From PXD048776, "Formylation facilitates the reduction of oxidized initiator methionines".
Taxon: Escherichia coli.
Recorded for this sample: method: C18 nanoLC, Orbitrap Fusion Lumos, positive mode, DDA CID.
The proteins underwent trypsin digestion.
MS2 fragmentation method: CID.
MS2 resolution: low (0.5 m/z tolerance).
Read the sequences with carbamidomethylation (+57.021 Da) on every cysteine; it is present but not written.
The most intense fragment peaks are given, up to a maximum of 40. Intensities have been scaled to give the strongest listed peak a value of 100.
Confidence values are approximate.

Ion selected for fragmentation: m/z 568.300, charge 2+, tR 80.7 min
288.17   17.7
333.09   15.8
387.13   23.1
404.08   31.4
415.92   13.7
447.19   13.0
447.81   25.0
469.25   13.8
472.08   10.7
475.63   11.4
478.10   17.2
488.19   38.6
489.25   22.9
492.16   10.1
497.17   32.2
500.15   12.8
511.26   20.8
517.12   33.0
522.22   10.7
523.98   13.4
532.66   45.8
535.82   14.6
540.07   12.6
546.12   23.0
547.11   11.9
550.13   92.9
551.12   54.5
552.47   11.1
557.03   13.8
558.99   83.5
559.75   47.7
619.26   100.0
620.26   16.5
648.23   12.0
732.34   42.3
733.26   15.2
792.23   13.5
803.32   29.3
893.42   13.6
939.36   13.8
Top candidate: W[+31.9898]NAIMTVLR
Reliability: 0.85
Modified residues: dioxidation on W1; Elemental formula: C50H82N14O14S; Calculated monoisotopic mass: 1134.5856 Da; Matched intensity: 45%; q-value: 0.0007; Protein's organism: Escherichia coli; Observed mass: 1134.585 Da
Matched peaks: 288.17 y2; 333.09 b2; 387.13 y3; 404.08 b3; 488.19 y4; 500.15 b4-NH3; 517.12 b4; 558.99 parent-H2O++; 619.26 y5; 620.26 y5 isotope; 648.23 b5; 732.34 y6; 733.26 y6 isotope; 803.32 y7